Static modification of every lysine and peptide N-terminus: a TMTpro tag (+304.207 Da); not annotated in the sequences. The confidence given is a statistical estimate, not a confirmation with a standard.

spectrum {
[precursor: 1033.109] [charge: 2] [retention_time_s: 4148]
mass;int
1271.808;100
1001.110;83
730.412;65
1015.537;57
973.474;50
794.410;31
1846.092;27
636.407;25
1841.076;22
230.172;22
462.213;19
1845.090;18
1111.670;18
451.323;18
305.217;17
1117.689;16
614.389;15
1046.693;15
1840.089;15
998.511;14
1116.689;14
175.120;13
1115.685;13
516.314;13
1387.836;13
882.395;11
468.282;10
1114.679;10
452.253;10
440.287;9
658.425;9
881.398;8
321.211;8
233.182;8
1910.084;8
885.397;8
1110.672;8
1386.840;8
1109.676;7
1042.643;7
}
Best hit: M(+15.99)QVDPQKYK [near certain]
PTMs: oxidation on M1
Explained intensity: 50%
Bond coverage: 6 of 8
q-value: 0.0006
From protein: Solute carrier family 25 member 3 (Slc25a3, Q8VEM8)
Residues: 88-96
Organism: Mus musculus
Peak assignments: 451.323 -> y1, 614.389 -> y2, 1046.693 -> y3, 1271.808 -> y5, 636.407 -> y5²⁺, 1386.840 -> y6, 452.253 -> b1, 794.410 -> b4, 516.314 -> b2-CH4SO, 730.412 -> b4-CH4SO, 1387.836 -> b7-CH4SO, 1001.110 -> precursor-CH4SO²⁺, 658.425 -> int PQK, 305.217 -> whole tag

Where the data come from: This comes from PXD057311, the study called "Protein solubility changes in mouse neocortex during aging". The sample was obtained from Mus musculus. Digest: trypsin. The spectra come from Orbitrap Exploris 480, and fragmentation was by HCD.